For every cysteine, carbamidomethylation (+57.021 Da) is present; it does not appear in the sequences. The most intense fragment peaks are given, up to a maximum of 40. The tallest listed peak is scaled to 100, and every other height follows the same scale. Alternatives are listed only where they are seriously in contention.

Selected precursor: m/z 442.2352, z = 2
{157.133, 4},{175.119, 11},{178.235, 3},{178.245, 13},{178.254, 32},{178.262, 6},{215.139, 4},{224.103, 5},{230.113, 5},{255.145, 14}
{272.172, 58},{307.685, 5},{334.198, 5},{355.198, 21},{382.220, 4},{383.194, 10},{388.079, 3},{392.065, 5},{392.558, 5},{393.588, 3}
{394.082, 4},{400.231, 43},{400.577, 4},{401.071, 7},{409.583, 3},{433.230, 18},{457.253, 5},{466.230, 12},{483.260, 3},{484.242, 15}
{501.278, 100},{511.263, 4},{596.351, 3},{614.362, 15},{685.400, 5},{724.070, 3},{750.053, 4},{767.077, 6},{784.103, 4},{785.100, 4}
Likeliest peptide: VSPAEQPR - 0.20; or TGLDPAGPR - 0.10; or something unlisted - 0.70
More than one sequence is compatible with the scan.
Measured neutral mass: 882.456 Da
Fragment matches, taking the likeliest candidate: 175.119 [y1], 255.145 [y2-NH3], 272.172 [y2], 355.198 [b4], 382.220 [y3-H2O], 400.231 [y3], 433.230 [parent-H2O^2], 466.230 [b5-H2O], 484.242 [b5], 511.263 [y4-H2O]

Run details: The origin of the sample is Homo sapiens. Digestion: trypsin. Acquisition details: instrument Orbitrap Fusion Lumos, fragmentation HCD.